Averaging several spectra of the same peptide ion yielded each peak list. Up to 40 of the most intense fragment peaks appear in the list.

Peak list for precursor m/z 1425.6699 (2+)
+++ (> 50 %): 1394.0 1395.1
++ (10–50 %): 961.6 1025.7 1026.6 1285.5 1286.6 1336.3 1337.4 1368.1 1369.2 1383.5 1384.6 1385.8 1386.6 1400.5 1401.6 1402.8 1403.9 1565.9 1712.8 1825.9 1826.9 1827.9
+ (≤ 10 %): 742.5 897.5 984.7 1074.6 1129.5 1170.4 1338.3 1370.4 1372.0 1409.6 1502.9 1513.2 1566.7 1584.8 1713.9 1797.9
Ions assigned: y8 at 1025.7; y13 at 1565.9; y22++ at 1368.1; b6 at 742.5; b8 at 984.7; b9 at 1170.4; b10 at 1285.5; b11 at 1400.5; b13 at 1584.8; b14 at 1712.8; b15 at 1825.9; b11-NH3 at 1383.5; a15 at 1797.9; y8 M+1 at 1026.6; b10 M+1 at 1286.6; b11 M+1 at 1401.6; b14 M+1 at 1713.9; b15 M+1 at 1826.9
Best candidate: DRDPEEIEWDDLAQLPFLTM[Oxidation]C[Carbamidomethyl]IK
Conf.: 0.99
Modifications: oxidation on M20 and carbamidomethylation on C21
Formula: C125H192N30O42S2
Calculated monoisotopic mass: 2849.3252 Da
Cleavages seen: 9 of 22
Protein's organism: Rattus norvegicus
Order taken from the database: R2-E6, I7-E8, L12-A13, P16-K23

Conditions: The material is from Rattus norvegicus. MS/MS fragmentation: CID. MS2 resolution: low (0.5 m/z tolerance).